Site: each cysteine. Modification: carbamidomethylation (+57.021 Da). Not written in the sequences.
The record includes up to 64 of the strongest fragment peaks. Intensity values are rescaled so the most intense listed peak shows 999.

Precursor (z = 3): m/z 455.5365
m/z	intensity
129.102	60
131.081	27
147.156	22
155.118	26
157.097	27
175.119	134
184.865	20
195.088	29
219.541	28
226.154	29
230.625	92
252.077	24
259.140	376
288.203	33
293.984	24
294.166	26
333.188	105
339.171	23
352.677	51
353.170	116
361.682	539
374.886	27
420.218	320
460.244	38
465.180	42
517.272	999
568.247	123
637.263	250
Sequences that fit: {"ATHGSNS[Phospho]LPSSAR": "more likely than not, 80%", "ATHGS[Phospho]NSLPSSAR": "less likely, 10%"}
Source protein: Disks large homolog 5 (DLG5, Q8TDM6)
Protein positions: 1248-1260
Protein's organism: Homo sapiens
Observed mass: 1363.588 Da
Labelled peaks, taking the likeliest candidate: [(175.119, "y1"), (195.088, "int. HG"), (259.140, "y5²⁺"), (333.188, "y3"), (420.218, "y4"), (517.272, "y5"), (568.247, "b6"), (637.263, "b7-H3PO4")]

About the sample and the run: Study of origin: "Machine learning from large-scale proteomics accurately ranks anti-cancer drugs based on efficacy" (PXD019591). Source species: Homo sapiens. The sample: material: cancer cell line. The digest was prepared with trypsin. Spectra from Q Exactive Plus.